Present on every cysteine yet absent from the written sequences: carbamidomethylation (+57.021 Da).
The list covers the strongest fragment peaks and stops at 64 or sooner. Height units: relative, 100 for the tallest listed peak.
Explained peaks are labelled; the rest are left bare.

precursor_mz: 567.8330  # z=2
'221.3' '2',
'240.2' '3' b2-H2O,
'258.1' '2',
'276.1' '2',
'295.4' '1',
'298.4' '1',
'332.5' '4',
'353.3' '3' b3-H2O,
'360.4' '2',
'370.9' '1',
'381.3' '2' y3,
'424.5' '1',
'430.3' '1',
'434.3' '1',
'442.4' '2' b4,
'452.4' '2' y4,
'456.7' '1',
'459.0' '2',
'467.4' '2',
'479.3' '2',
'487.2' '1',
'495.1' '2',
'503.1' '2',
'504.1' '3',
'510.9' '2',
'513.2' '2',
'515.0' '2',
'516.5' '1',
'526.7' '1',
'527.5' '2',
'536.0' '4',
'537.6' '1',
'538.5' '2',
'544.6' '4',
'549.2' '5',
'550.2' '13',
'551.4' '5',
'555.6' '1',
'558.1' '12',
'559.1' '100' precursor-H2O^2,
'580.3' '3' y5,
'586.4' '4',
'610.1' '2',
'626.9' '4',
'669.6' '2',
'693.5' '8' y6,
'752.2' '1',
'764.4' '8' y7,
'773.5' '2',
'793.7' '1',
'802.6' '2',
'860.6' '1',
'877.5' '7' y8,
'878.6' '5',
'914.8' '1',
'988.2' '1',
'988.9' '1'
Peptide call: EKIALQAAYK
How sure: confident
PTMs: none | Theoretical neutral mass: 1133.6445 Da | Precursor mass error: +6.2 ppm | Matched intensity: 54% | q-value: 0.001 | Taxon: Serendipita vermifera | Stretches of unproven order: E1-K2, A8-K10

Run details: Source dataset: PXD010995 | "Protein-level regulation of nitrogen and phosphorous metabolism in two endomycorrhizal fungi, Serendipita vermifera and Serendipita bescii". Origin (species): Serendipita vermifera MAFF 305830. Recorded for this sample: method: 2D LC-MS/MS, LTQ Orbitrap. Peptides were produced with trypsin as the protease. Fragments were measured at unit resolution, so match them within 0.5 m/z.